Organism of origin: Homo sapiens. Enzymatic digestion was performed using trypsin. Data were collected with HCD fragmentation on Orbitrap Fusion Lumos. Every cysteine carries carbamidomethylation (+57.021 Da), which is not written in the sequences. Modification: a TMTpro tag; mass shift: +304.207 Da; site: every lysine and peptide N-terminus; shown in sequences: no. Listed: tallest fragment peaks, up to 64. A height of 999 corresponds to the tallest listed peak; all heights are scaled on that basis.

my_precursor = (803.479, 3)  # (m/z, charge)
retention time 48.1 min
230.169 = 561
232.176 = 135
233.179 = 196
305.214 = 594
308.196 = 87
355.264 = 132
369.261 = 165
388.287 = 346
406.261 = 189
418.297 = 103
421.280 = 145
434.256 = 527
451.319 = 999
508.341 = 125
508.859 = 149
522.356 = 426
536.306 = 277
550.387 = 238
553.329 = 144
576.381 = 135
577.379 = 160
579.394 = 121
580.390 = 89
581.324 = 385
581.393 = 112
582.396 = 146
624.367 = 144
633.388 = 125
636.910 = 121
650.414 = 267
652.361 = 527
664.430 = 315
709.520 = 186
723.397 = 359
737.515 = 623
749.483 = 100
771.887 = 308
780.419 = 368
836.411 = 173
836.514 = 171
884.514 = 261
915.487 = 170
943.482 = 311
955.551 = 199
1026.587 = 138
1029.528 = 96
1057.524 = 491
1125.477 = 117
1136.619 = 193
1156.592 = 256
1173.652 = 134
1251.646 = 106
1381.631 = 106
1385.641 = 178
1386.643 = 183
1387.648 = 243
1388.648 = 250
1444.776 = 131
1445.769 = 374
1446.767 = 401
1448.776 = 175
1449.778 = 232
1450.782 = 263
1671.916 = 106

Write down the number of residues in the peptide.
It has 14 residues.

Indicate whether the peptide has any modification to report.
Yes. Reportable: deamidation on N6.

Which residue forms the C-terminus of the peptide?
It is lysine (K).

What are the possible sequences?
KPPLLN(+0.98)NADSVQAK (99%)

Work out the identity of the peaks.
305.214 cleaved tag
308.196 internal PPL
369.261 b1++
421.280 internal PPLL
451.319 y1
522.356 y2
536.306 internal PPLLN(+0.98)
579.394 b5++
633.388 y3-NH3
636.910 b6++
650.414 y3
709.520 a1
737.515 b1
749.483 y4
836.514 y5
1136.619 y8
1251.646 y9
1671.916 y13

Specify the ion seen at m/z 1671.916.
mz=1671.916; ion=y13; description=the last 13 residues (PPLLNNADSVQAK), charge 1+

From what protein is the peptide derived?
Poly [ADP-ribose] polymerase 1 (PARP1, P09874), residues 748 to 761.

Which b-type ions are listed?
b1, b5 and b6.